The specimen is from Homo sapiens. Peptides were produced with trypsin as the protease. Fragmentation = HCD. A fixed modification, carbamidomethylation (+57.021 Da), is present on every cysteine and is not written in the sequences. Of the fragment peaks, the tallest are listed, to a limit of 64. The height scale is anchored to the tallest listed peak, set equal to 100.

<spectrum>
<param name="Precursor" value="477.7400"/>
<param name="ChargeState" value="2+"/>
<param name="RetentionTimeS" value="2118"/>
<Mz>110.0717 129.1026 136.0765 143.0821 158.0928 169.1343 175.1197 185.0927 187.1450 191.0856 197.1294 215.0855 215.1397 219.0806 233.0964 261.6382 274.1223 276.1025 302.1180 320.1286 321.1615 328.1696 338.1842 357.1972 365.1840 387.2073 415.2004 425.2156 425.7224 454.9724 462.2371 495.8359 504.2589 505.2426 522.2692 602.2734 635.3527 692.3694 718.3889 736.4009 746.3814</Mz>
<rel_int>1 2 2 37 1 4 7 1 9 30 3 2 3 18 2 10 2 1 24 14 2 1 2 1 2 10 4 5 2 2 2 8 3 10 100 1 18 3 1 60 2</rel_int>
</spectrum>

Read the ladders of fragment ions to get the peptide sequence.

From precursor m/z 477.7400 and charge 2+, the neutral mass comes to 953.465 Da.

The y ions, taken from the C-terminus, build up from water plus a proton (19.018):
y1 175.1197: +156.1019 = R
y2 338.1842: +163.0645 = Y
y3 425.2156: +87.0314 = S
y4 522.2692: +97.0536 = P
y5 635.3527: +113.0835 = L/I
y6 736.4009: +101.0482 = T
From the final y ion to the full peptide (MH+): 218.07 = a mass that would fit A + M(+15.99), or M + S

b series read N-terminus first; origin at a proton (1.007):
b2 219.0806: +218.0733 = a mass that would fit A + M(+15.99), or M + S
b3 320.1286: +101.0480 = T

Result: [gap 218.0733]TLPSYR, incomplete where a mass is shown. L is written for L/I.

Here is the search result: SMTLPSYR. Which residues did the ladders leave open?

- SM: calculated 218.073, observed 218.0733
Peptide mass: 953.464 Da (calculated).

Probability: 0.99
Fragment ions: imm. Y = 136.0765; y1-NH3 = 158.0928; y1 = 175.1197; int. PS = 185.0927; int. TL-CO = 187.1450; a2 = 191.0856; int. TL-H2O = 197.1294; int. MT-H2O = 215.0855; int. TL = 215.1397; b2 = 219.0806; int. MT = 233.0964; y4^2 = 261.6382; b3-H2O = 302.1180; b3 = 320.1286; y2 = 338.1842; b4-H2O = 415.2004; y3 = 425.2156; y4-H2O = 504.2589; y4-NH3 = 505.2426; y4 = 522.2692; y5 = 635.3527; y6-H2O = 718.3889; y6 = 736.4009